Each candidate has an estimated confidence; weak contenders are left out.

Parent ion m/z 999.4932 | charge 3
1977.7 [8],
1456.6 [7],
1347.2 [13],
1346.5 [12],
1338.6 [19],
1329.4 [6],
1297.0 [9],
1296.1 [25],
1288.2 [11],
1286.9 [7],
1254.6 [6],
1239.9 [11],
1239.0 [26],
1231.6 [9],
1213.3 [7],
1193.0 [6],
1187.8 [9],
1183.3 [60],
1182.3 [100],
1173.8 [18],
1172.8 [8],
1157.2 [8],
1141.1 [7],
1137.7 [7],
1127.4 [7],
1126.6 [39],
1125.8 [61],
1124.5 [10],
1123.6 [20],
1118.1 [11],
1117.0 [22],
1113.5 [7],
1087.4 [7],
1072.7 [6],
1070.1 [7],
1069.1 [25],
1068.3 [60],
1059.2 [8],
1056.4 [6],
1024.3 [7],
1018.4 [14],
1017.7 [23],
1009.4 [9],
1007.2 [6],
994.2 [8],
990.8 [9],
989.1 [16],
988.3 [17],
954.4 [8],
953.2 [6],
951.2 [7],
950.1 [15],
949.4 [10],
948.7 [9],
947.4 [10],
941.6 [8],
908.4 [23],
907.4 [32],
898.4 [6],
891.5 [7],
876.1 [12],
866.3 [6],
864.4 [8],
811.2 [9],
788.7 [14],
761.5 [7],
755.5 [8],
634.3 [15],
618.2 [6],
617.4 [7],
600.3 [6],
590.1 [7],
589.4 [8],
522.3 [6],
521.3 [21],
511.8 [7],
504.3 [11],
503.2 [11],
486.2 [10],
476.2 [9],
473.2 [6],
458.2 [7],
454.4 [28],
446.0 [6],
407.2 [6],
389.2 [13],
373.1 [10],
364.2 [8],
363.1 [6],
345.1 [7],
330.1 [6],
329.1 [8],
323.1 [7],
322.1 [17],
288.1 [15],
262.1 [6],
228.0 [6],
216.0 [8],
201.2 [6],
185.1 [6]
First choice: ASFTNIIDTHFEVTGLVEDHRYEFR
Match confidence: high, 99%
Lower-ranked matches: none close
PTMs: none; Molecular formula: C135H198N36O42; Share of listed intensity explained: 46%; Source protein: Titin (TTN, Q8WZ42); Protein positions: 23415-23439
Fragment annotation: b3-H2O (288.1), y2 (322.1), b4-H2O (389.2), b4 (407.2), y6²⁺ (454.4), b5-H2O (503.2), b5-NH3 (504.3), y7²⁺ (511.8), b5 (521.3), b5 iso1 (522.3), b6 (634.3), y12²⁺ (761.5), b14²⁺ or y19³⁺ (788.7), y13²⁺ (811.2), y21³⁺ (864.4), y6 (907.4), y6 iso1 (908.4), b24³⁺ (941.6), y15²⁺ (949.4), b18²⁺ (988.3), y16²⁺ (1017.7), y17²⁺ (1068.3), y18²⁺ (1125.8), y19²⁺ (1182.3), y20²⁺ (1239.0), y21²⁺ (1296.1), b23²⁺ (1338.6), y22²⁺ (1346.5)

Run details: The sample under study is from Homo sapiens. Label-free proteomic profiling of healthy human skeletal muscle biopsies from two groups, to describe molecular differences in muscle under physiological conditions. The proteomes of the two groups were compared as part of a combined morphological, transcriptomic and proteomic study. Conditions of this sample: material: skeletal muscle biopsy; clinical group: healthy (no neuromuscular disorder); extract: whole tissue protein lysate, tryptic digest. The digestion used trypsin. The instrument in this experiment was Orbitrap Fusion Lumos; ions were fragmented by HCD. Fragment m/z values are accurate only to about 0.5.